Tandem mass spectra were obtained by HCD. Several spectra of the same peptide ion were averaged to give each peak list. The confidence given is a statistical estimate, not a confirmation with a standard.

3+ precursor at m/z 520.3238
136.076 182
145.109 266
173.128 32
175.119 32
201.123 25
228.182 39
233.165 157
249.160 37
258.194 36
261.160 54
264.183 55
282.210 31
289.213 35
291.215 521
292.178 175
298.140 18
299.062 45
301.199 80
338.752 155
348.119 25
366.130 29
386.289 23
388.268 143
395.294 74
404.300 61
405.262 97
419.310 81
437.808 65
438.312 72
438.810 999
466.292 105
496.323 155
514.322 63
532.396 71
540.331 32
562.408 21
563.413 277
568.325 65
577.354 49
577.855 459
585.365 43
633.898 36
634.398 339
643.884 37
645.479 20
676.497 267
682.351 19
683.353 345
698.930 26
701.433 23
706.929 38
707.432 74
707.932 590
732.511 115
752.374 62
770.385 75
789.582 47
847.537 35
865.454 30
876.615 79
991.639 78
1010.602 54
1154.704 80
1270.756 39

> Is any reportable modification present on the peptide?
Reportable modification: yes; an iTRAQ 4-plex tag on the N-terminus, an iTRAQ 4-plex tag on K8 and an iTRAQ 4-plex tag on K9.

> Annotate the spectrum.
* 291.215 = y1+
* 563.413 = y2+
* 282.210 = y2++
* 676.497 = y3+
* 338.752 = y3++
* 789.582 = y4+
* 395.294 = y4++
* 876.615 = y5+
* 438.810 = y5++
* 991.639 = y6+
* 496.323 = y6++
* 1154.704 = y7+
* 577.855 = y7++
* 634.398 = y8++
* 292.178 = b1+
* 405.262 = b2+
* 568.325 = b3+
* 683.353 = b4+
* 770.385 = b5+
* 752.374 = b5-H2O+
* 865.454 = b6-H2O+
* 264.183 = a1+
* 540.331 = a3+
* 514.322 = precursor-H2O+++
* 173.128 = int SI-CO
* 201.123 = int SI
* 348.119 = int YDS-H2O
* 366.130 = int YDS
* 386.289 = int LK[iTRAQ4plex]
* 136.076 = immonium Y
* 145.109 = whole tag

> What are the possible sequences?
[iTRAQ4plex]-FIYDSILK[iTRAQ4plex]K[iTRAQ4plex] 0.99

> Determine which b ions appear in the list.
b1, b2, b3, b4 and b5.

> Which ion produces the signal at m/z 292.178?
The ion at m/z 292.178 is b1+, corresponding to the first residue (F), charge 1+.